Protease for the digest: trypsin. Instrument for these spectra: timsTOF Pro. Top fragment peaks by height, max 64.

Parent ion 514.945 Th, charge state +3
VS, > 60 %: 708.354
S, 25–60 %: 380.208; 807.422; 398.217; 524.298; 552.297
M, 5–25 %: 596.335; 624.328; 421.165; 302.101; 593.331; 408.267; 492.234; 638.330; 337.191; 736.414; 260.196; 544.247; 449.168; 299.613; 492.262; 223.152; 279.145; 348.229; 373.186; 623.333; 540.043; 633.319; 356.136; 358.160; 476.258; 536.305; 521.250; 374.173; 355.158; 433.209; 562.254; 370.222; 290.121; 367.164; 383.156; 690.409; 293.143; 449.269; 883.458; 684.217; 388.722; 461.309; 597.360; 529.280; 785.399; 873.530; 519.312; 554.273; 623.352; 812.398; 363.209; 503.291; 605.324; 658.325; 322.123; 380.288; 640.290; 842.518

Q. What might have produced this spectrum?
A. HIFPGAIVDGEFLK (confidence 99%)

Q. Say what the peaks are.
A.
708.354 → y6
380.208 → b3-H2O
807.422 → y7
398.217 → b3
524.298 → a5
552.297 → b5
593.331 → y5
638.330 → y12-NH3²⁺
736.414 → b7
260.196 → y2
449.168 → DGEF internal
223.152 → a2
373.186 → FPGA internal
623.333 → b6
633.319 → b12-H2O²⁺
536.305 → y4
370.222 → a3
605.324 → b6-H2O

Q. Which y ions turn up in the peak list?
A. y2, y4, y5, y6 and y7.

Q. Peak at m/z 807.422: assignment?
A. m/z 807.422 = y7; the last 7 residues (VDGEFLK), charge 1+.